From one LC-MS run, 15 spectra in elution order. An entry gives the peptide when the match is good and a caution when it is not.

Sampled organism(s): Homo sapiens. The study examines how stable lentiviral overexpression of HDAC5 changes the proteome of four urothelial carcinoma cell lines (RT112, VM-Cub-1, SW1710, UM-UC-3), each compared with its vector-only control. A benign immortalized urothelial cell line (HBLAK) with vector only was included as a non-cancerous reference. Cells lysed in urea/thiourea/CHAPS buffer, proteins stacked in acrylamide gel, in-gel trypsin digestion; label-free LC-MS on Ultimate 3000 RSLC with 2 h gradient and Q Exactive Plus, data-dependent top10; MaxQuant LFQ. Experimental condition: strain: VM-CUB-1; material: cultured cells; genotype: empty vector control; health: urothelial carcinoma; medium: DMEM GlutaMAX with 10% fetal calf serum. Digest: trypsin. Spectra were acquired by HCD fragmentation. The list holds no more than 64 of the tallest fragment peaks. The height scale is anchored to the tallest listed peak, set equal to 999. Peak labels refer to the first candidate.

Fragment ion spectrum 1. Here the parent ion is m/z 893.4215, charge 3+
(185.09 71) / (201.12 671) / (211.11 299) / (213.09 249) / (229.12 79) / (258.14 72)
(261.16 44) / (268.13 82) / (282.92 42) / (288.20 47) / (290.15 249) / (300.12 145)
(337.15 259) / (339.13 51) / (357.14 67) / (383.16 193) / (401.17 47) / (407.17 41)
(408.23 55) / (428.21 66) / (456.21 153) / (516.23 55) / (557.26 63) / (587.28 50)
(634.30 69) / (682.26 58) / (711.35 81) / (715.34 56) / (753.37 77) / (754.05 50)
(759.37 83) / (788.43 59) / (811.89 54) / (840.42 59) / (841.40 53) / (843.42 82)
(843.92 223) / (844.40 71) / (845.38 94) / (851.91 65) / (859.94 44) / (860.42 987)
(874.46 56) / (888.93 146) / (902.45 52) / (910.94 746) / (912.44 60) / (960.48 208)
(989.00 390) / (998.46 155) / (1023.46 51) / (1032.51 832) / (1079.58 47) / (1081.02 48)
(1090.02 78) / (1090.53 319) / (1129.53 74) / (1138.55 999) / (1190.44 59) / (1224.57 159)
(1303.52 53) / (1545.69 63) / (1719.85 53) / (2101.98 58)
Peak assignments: 290.15 y2, 516.23 y4, 587.28 y5, 715.34 y6, 998.46 y9, 711.35 y13^2, 811.89 y15^2, 1719.85 y16, 860.42 y16^2, 910.94 y17^2, 960.48 y18^2, 989.00 y19^2, 1032.51 y20^2, 1090.02 y21^2, 1138.55 y22^2, 1224.57 y24^2, 229.12 b2, 401.17 b4, 1081.02 b22^2, 1129.53 b23^2, 851.91 y16-NH3^2, 211.11 b2-H2O, 268.13 b3-H2O, 383.16 b4-H2O, 682.26 b7-H2O, 201.12 a2, 258.14 a3, 185.09 DP-CO internal, 213.09 DP internal, 300.12 PDS internal, 357.14 PDSG internal, 456.21 PDSGV internal, 557.26 PDSGVT internal, 1090.53 y21^2+i
Interpretation: EVGDPDSGVTPNSGPLRPGEQAPEDR at M+2 - 99%
Molecular formula: C110H174N34O44
Cleavages seen: 16 of 25

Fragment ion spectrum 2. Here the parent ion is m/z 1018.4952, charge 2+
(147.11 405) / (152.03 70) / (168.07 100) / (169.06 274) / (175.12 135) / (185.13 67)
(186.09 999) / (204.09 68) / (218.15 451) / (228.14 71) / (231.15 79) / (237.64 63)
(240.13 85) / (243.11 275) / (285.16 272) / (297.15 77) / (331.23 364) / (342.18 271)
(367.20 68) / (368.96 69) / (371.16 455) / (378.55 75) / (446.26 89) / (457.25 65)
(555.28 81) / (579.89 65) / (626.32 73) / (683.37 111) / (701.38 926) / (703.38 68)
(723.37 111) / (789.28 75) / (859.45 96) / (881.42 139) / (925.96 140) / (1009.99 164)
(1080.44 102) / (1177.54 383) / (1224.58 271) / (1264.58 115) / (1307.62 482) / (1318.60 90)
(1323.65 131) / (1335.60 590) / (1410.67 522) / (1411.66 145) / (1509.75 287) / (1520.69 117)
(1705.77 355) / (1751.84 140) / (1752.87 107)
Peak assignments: 147.11 y1, 218.15 y2, 331.23 y3, 446.26 y4, 701.38 y7, 859.45 y9, 1224.58 y12, 1323.65 y13, 1410.67 y14, 1509.75 y15, 1751.84 y18, 925.96 y19^2, 186.09 b2, 285.16 b3, 342.18 b4, 1177.54 b12, 1264.58 b13, 1705.77 b18, 683.37 y7-H2O, 169.06 b2-NH3, 1318.60 b14-NH3, 1009.99 precursor-NH3^2, 185.13 LA internal, 228.14 QV internal, 243.11 GGQ internal, 371.16 DSAP internal, 555.28 PGTDLA internal
Interpretation: GQVGGQVSVEVDSAPGTDLAK with a sodium ion in place of a proton (+21.982 Da) (unlocalised) - 90%

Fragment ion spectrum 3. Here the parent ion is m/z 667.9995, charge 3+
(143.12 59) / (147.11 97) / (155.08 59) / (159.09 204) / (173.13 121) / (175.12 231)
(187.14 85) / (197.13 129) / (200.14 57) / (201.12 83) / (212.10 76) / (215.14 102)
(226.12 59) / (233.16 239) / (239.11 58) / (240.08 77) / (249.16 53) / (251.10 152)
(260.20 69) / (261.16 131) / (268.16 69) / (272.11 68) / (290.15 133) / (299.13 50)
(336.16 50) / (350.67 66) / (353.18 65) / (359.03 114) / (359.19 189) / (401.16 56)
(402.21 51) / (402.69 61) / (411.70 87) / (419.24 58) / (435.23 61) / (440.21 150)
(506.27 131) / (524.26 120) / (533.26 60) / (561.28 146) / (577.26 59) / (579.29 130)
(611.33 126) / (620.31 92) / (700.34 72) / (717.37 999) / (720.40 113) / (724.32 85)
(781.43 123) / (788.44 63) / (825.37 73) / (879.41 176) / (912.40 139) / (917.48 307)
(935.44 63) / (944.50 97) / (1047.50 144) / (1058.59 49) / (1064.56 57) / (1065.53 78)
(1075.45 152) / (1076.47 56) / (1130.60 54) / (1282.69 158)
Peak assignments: 147.11 y1, 411.70 y9^2, 879.41 y10, 440.21 y10^2, 201.12 b2, 435.23 b4, 717.37 y8-H2O, 359.19 y8-H2O^2, 402.69 y9-H2O^2, 173.13 a2
Interpretation: SISFSVGASSVVGSGGSSDKGK at M+2 - 40%; else something unlisted - 60%

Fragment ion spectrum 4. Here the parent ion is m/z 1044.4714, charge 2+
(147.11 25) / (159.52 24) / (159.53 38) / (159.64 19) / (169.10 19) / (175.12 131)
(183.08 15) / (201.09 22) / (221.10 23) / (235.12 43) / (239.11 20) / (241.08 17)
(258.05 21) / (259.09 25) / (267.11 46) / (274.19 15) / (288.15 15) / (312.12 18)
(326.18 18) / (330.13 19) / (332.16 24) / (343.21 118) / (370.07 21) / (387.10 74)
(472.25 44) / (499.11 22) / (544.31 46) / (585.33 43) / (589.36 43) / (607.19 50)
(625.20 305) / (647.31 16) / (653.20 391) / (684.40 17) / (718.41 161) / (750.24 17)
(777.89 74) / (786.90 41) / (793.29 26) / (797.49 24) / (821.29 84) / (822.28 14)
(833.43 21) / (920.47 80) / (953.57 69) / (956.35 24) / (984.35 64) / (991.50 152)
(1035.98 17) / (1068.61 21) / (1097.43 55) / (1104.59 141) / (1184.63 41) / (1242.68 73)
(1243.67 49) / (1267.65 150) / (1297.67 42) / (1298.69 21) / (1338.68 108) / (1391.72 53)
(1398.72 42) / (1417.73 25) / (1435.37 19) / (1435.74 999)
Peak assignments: 175.12 y1, 274.19 y2, 589.36 y5, 718.41 y6, 833.43 y7, 920.47 y8, 991.50 y9, 1104.59 y10, 1267.65 y11, 1338.68 y12, 1435.74 y13, 786.90 y14^2, 258.05 b2, 387.10 b3, 653.20 b5, 750.24 b6, 821.29 b7, 984.35 b8, 1097.43 b9, 1417.73 y13-H2O, 777.89 y14-H2O^2, 370.07 b3-NH3, 499.11 b4-NH3, 625.20 a5, 793.29 a7, 956.35 a8, 169.10 PA internal, 235.12 HP internal, 239.11 EH-CO internal, 241.08 EE-H2O internal, 259.09 EE internal, 267.11 EH internal, 332.16 PAY internal
Interpretation: C(cam)N(-nh3)EEHPAYLASDEITTVR - 75%; else something unlisted - 25%

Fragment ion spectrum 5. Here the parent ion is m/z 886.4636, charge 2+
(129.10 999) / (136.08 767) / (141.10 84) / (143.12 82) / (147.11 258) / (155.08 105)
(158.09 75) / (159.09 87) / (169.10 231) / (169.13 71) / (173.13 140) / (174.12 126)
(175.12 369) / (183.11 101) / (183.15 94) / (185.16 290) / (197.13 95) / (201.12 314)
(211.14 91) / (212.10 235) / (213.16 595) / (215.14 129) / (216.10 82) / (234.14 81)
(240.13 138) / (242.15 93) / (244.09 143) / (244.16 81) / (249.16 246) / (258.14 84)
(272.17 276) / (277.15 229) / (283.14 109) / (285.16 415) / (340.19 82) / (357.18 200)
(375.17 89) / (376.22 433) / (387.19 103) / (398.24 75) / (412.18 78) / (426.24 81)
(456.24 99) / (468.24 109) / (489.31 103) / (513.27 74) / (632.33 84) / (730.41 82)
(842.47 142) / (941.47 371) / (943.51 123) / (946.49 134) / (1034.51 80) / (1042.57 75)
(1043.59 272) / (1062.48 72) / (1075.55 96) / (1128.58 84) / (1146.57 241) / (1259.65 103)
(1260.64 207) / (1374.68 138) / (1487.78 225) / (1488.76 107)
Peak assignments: 175.12 y1, 730.41 y7, 946.49 y9, 1075.55 y10, 1146.57 y11, 1259.65 y12, 1374.68 y13, 1487.78 y14, 285.16 b2, 398.24 b3, 513.27 b4, 158.09 y1-NH3, 1128.58 y11-H2O, 129.10 a1, 357.18 QLD internal
Interpretation: (cam)-VQLDLAETDLSQGVAR - 70%; else something unlisted - 30%

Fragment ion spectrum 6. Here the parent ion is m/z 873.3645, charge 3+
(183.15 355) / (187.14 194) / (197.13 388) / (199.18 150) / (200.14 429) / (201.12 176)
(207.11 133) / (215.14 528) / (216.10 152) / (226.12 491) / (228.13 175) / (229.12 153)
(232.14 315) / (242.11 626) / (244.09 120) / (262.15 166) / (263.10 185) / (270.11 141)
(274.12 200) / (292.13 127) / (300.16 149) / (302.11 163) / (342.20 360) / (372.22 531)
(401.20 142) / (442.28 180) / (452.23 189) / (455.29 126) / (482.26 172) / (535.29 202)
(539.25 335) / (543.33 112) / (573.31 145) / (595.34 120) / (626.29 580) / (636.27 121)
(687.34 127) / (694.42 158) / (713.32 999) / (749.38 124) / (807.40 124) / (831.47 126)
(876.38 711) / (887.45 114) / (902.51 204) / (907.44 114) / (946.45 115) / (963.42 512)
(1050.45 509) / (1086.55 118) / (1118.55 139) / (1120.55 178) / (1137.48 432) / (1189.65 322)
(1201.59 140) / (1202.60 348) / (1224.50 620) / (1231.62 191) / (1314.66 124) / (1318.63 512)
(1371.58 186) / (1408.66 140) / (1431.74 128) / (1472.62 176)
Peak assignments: 232.14 y2, 452.23 y4, 539.25 y5, 626.29 y6, 713.32 y7, 876.38 y8, 963.42 y9, 1050.45 y10, 1137.48 y11, 1224.50 y12, 1371.58 y13, 1472.62 y14, 292.13 b3, 636.27 b7, 274.12 b3-H2O
Interpretation: GSFDATGSGFSMTFSSSSYSSSGYGR at M+1 - 99%
Molecular formula: C111H157N29O43S
Cleavages seen: 14 of 25

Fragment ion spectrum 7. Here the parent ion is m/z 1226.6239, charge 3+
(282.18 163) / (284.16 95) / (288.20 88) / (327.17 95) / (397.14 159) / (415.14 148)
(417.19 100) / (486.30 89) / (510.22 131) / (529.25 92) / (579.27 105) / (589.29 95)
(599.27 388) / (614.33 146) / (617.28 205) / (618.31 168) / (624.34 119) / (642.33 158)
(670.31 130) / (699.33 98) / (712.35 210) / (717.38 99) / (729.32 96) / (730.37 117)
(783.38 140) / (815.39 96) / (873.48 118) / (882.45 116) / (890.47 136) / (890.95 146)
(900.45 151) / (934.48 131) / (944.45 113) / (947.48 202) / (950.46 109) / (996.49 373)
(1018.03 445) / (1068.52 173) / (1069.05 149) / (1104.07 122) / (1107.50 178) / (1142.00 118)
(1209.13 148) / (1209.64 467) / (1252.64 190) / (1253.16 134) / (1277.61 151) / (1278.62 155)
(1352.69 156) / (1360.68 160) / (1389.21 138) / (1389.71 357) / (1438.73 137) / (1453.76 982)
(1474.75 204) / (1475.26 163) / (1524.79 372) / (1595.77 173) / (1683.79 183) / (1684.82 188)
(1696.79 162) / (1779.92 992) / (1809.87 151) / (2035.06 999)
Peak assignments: 618.31 y5, 717.38 y6, 873.48 y8, 614.33 y11^2, 1453.76 y13, 1524.79 y14, 1779.92 y17, 890.47 y17^2, 2035.06 y20, 1018.03 y20^2, 1104.07 y22^2, 1209.13 y24^2, 1252.64 y25^2, 1360.68 y27^2, 1389.21 y28^2, 1438.73 y29^2, 617.28 b6, 730.37 b7, 900.45 b9, 1209.64 y11-H2O, 415.14 b4-H2O, 599.27 b6-H2O, 712.35 b7-H2O, 783.38 b8-H2O, 882.45 b9-H2O, 589.29 a6, 282.18 PLA internal, 327.17 PSAA internal, 417.19 DSTL internal, 1389.71 y28^2+i
Interpretation: EDSTLALAVGSESPLATPASPSAAPEPEKGVVSVQER at M+1 - 90%
Molecular formula: C157H258N42O59
Cleavages seen: 16 of 36

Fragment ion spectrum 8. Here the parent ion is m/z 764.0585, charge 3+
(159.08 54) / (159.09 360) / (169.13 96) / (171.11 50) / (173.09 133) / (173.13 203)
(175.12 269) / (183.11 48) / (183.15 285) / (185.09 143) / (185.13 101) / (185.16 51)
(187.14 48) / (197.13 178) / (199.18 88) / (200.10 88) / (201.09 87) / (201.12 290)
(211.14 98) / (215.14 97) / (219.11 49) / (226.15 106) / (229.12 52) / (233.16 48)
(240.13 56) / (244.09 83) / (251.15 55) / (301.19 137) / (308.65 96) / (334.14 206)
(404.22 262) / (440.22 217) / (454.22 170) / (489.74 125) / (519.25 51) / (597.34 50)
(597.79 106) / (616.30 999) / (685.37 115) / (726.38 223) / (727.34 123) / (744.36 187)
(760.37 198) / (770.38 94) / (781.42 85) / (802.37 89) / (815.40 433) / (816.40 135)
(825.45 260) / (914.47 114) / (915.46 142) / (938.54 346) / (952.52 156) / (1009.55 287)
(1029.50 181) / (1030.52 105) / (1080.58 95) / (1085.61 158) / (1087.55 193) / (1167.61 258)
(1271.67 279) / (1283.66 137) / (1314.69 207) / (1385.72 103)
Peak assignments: no assignments
Interpretation: no peptide assigned

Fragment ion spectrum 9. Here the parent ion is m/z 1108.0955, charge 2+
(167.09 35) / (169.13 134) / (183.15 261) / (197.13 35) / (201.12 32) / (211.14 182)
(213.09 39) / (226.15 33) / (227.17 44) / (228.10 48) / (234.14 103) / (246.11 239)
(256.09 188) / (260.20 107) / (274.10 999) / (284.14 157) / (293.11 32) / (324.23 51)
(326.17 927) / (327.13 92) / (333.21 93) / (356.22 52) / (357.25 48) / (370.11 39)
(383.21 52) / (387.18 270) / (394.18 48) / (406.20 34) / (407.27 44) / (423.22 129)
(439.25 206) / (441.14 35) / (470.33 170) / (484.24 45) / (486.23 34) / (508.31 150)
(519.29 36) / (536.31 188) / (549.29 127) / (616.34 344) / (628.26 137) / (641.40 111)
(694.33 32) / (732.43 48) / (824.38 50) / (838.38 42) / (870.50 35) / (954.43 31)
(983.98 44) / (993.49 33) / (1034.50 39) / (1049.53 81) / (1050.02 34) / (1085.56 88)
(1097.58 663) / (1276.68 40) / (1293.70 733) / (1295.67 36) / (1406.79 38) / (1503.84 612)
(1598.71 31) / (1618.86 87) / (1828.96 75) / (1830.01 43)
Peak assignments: 260.20 y2, 470.33 y4, 641.40 y6, 1097.58 y10, 549.29 y10^2, 1293.70 y12, 1406.79 y13, 1503.84 y14, 1618.86 y15, 274.10 b2, 387.18 b3, 484.24 b4, 1276.68 y12-NH3, 256.09 b2-H2O, 694.33 b6-H2O, 246.11 a2, 169.13 PV-CO internal, 183.15 LP-CO internal, 197.13 PV internal, 211.14 LP internal, 213.09 DP internal, 227.17 LL internal, 324.23 LPL internal, 326.17 PLD internal, 407.27 PLPV internal, 423.22 PLDP internal, 439.25 LPLD internal, 536.31 PLDPL internal, 628.26 PTEEGN internal
Interpretation: (cam)-SELPLDPLPVPTEEGNPLLK - 75%; else something unlisted - 25%

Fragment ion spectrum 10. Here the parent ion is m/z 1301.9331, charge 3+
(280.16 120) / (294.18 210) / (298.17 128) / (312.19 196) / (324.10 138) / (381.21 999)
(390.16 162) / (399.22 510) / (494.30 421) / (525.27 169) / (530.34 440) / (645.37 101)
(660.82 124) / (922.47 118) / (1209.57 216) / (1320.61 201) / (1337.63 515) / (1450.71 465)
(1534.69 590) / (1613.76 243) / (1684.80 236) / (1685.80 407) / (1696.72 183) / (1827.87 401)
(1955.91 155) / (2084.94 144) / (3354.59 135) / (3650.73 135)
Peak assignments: 530.34 y4, 645.37 y5, 525.27 y8^2, 1209.57 y9, 1337.63 y10, 1450.71 y11, 1613.76 y12, 1684.80 y13, 1955.91 y16, 2084.94 y17, 298.17 b3, 399.22 b4, 1320.61 y10-NH3, 280.16 b3-H2O, 381.21 b4-H2O, 494.30 b5-H2O, 294.18 PLT-H2O internal, 312.19 PLT internal, 324.10 C(cam)Y internal, 390.16 YPE internal, 1685.80 y13+i
Interpretation: SPLTIC(cam)YPEYAGSNTYEEAAAYIQC(cam)QFEDLNKR at M+2 - 60%; else SPLTIC(cam)YPEYAGSN(deam)TYEEAAAYIQC(cam)QFEDLNKR at M+1 - 30%
A deamidated peptide is hard to tell from a heavier isotope of the unmodified one.

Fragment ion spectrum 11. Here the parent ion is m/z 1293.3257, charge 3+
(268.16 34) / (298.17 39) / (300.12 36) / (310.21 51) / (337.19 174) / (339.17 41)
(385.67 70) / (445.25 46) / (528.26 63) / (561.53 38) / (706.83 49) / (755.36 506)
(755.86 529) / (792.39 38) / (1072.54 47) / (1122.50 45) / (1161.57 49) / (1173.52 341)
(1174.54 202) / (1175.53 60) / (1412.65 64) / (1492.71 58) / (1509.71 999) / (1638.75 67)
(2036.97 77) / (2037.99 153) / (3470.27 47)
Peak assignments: 1173.52 y10, 1412.65 y13, 706.83 y13^2, 1509.71 y14, 755.36 y14^2, 1638.75 y15, 2036.97 y19, 268.16 APV internal, 298.17 PLS internal, 310.21 PVL internal, 337.19 PPAA internal, 528.26 PLSTE internal, 755.86 y14^2+i, 2037.99 y19+i
Interpretation: GEGAITSSAITTVAAEAPVLPLSTEPPAAPATSAYTC(cam)FR at M+2 - 60%; else something unlisted - 40%

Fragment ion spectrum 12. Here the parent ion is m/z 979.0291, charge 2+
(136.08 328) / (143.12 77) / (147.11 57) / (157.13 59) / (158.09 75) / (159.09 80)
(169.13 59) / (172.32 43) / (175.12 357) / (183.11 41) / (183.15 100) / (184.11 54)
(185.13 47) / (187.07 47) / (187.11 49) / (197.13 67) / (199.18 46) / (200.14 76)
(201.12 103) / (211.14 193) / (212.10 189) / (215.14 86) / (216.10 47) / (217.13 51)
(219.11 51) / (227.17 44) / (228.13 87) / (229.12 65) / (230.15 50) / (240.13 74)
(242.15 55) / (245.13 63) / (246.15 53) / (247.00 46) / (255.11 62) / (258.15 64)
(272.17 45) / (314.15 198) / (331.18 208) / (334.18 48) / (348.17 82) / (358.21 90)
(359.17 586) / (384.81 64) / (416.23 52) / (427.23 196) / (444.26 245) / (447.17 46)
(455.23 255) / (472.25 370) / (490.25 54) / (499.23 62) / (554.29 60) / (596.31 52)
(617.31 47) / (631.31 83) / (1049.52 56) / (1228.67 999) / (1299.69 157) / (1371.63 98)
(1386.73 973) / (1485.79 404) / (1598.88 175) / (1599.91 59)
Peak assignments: 175.12 y1, 490.25 y3, 1228.67 y10, 1299.69 y11, 1386.73 y12, 1485.79 y13, 1598.88 y14, 212.10 b2, 359.17 b3, 472.25 b4, 158.09 y1-NH3, 184.11 a2, 331.18 a3, 444.26 a4, 183.11 LS-H2O internal, 183.15 PL-CO internal, 187.11 VS internal, 197.13 TI-H2O internal, 199.18 II-CO internal, 200.14 IN-CO internal, 201.12 LS internal, 211.14 PL internal, 215.14 TI internal, 217.13 PF-CO internal, 227.17 II internal, 228.13 IN internal, 240.13 VSA-H2O internal, 245.13 PF internal, 258.15 VSA internal, 358.21 PFL internal, 159.09 Imm-W
Interpretation: (cam)-GPFLVSAPLSTIINWER - 65%; else something unlisted - 35%

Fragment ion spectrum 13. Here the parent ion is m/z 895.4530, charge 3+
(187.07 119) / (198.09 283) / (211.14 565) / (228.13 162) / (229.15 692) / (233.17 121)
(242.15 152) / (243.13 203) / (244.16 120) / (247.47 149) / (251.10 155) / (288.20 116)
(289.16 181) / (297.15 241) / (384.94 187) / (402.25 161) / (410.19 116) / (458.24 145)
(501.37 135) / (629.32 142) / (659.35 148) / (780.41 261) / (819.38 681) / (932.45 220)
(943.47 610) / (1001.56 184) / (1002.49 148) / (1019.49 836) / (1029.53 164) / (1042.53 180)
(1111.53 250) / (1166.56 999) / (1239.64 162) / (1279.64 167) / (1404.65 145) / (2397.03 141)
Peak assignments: 289.16 y2, 402.25 y3, 659.35 y5, 819.38 y6, 410.19 y6^2, 932.45 y7, 1019.49 y8, 1166.56 y9, 1279.64 y10, 211.14 b2, 780.41 b7, 943.47 b8, 1042.53 b9, 228.13 VQ internal, 243.13 EI internal, 297.15 PAQ internal
Interpretation: LPAQPSWYVQSFLFSLC(cam)QEINR at M+1 - 99%
Molecular formula: C124H183N31O34S
Cleavages seen: 12 of 21

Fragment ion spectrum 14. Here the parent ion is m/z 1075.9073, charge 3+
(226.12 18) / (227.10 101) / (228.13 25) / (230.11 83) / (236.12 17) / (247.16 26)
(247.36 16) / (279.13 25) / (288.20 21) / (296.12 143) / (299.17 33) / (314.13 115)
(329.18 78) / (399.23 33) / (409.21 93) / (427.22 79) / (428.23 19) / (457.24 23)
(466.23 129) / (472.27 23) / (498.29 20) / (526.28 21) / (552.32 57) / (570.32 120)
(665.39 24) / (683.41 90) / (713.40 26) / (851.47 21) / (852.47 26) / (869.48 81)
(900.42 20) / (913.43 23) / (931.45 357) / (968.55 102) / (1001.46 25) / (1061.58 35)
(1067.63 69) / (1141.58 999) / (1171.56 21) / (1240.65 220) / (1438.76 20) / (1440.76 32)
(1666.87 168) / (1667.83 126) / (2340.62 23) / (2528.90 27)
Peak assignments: 288.20 y2, 931.45 y8, 466.23 y8^2, 1141.58 y10, 1240.65 y11, 1440.76 y13, 1666.87 y15, 230.11 b3, 329.18 b4, 457.24 b5, 570.32 b6, 683.41 b7, 869.48 b8, 968.55 b9, 1067.63 b10, 399.23 y3-H2O, 913.43 y8-H2O, 552.32 b6-H2O, 665.39 b7-H2O, 851.47 b8-H2O, 852.47 b8-NH3, 227.10 PE internal, 228.13 VQ internal, 296.12 PES-H2O internal, 299.17 AVQ internal, 314.13 PES internal, 427.22 PESI internal, 526.28 PESIV internal
Interpretation: SAAVQLIWVVSQLYPESIVPIPSSNEEIR at M+1 - 75%; else SAAVQLIWVVSQ(deam)LYPESIVPIPSSNEEIR - 25%
A deamidated peptide is hard to tell from a heavier isotope of the unmodified one.

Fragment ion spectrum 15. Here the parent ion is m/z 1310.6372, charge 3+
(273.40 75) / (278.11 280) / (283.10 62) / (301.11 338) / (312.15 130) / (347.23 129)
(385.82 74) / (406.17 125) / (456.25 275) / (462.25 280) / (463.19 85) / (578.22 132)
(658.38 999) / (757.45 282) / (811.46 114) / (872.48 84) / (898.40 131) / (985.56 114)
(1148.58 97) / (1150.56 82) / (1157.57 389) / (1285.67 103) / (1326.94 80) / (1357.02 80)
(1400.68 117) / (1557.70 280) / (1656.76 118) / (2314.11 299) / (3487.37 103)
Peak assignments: 347.23 y3, 462.25 y4, 658.38 y6, 757.45 y7, 872.48 y8, 985.56 y9, 1285.67 y11, 1400.68 y12, 2314.11 y20, 1157.57 y20^2, 278.11 b2, 406.17 b3, 463.19 b4, 578.22 b5, 1148.58 y20-H2O^2, 301.11 QGD internal, 312.15 DVP internal, 456.25 PSSAL internal
Interpretation: (cam)-GYQGDPSSALLELLDPEQNANFLDHYLDVPVDLSK - 40%; else something unlisted - 60%